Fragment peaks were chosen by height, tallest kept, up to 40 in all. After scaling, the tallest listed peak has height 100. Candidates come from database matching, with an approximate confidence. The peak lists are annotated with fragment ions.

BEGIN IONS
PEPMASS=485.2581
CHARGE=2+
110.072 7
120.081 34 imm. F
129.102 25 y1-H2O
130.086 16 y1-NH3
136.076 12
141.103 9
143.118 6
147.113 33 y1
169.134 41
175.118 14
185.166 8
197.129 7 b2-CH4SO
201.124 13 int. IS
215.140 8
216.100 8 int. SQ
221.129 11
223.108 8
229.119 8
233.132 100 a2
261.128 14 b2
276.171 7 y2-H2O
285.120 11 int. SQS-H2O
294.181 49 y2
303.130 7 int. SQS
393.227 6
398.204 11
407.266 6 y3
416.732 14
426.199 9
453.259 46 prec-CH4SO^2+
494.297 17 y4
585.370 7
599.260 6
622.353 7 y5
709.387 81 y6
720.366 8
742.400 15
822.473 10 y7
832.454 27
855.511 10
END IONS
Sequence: M[Oxidation]ISQSIFK - 99%
Precursor mass error: +1.6 ppm
Matched intensity: 67%
Backbone bonds with an ion: 7 of 7
Protein match: Phosphoglucomutase/phosphomannomutase family protein (C7S16_1812, A0AAW9CZL3)
Position in protein: 1-8
Protein's organism: Burkholderia thailandensis
Observed mass: 968.502 Da
Residues whose order the peaks leave open: none

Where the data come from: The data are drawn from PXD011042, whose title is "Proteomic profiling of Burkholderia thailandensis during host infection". Species listed for the study: Homo sapiens and Burkholderia thailandensis. The proteins had been digested by trypsin. Acquisition instrument: Q Exactive.